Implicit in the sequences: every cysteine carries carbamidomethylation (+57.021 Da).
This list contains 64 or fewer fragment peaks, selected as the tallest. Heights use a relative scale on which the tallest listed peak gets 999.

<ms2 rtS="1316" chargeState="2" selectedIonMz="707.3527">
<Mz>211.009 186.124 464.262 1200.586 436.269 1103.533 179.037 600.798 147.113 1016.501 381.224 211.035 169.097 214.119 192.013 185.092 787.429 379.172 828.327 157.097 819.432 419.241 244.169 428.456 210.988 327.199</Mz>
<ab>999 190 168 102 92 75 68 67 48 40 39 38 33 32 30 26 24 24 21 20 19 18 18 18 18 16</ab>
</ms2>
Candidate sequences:
  NVPSNDNNGELLK, probability 0.90
Formula: C58H96N18O23; Monoisotopic mass: 1412.6896 Da; Precursor mass error: +0.9 ppm; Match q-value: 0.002; Observed mass: 1412.691 Da; Termini: one end was not made by the enzyme; Residues whose order the peaks leave open: N1-V2, N5-D6, N7-L12
Identified fragments:
147.11	y1
787.43	y7
1016.50	y9
1103.53	y10
1200.59	y11
600.80	y11^2+
214.12	b2
186.12	a2

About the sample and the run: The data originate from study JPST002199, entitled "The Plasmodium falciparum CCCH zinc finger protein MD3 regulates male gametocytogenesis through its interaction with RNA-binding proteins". BioID proximity labelling in gametocytes, streptavidin enrichment of biotinylated proteins, then LC-MS/MS proteomics. Experimental condition: organism: Plasmodium falciparum. Digest: trypsin. Tandem mass spectra were obtained by HCD.